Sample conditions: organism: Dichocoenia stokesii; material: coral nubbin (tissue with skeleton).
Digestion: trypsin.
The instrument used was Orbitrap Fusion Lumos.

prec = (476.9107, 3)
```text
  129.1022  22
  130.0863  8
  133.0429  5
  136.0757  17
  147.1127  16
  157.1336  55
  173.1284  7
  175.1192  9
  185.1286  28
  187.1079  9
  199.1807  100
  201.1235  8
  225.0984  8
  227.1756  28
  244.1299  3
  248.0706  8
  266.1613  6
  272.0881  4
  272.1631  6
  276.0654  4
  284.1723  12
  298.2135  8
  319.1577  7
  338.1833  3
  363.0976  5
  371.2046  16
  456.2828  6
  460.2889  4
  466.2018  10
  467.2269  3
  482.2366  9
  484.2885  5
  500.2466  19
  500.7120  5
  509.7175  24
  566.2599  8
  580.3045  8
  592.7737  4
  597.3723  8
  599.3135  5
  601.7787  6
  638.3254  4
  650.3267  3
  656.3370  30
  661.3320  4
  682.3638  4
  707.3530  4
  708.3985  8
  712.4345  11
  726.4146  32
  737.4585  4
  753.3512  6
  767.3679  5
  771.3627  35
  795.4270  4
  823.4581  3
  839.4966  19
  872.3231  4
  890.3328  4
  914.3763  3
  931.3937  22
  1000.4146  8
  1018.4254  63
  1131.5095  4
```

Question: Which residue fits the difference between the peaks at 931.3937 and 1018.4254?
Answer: That is a gap of 87.0317, so it matches serine (S) (residue mass 87.0320).

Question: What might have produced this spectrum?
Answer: LIALSC[+57.0215]DGVESHK [99%]

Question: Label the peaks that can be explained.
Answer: 129.1022 (y1-H2O), 130.0863 (y1-NH3), 133.0429 (C(cam) immonium), 147.1127 (y1), 157.1336 (int(IA-CO)), 173.1284 (int(LS-CO)), 185.1286 (int(IA)), 199.1807 (a2), 201.1235 (int(LS)), 225.0984 (int(SH)), 227.1756 (b2), 248.0706 (int(SC[+57.0215])), 266.1613 (y2-H2O), 272.1631 (int(ALS)), 276.0654 (int(C[+57.0215]D)), 284.1723 (y2), 298.2135 (b3), 363.0976 (int(SC[+57.0215]D)), 371.2046 (y3), 466.2018 (y8²⁺), 482.2366 (y4-H2O), 500.2466 (y4), 500.7120 (y9-H2O²⁺), 509.7175 (y9²⁺), 566.2599 (y10²⁺), 592.7737 (y11-H2O²⁺), 599.3135 (y5), 601.7787 (y11²⁺), 638.3254 (y6-H2O), 656.3370 (y6), 753.3512 (y7-H2O), 771.3627 (y7), 914.3763 (y8-NH3), 931.3937 (y8), 1000.4146 (y9-H2O), 1018.4254 (y9), 1131.5095 (y10)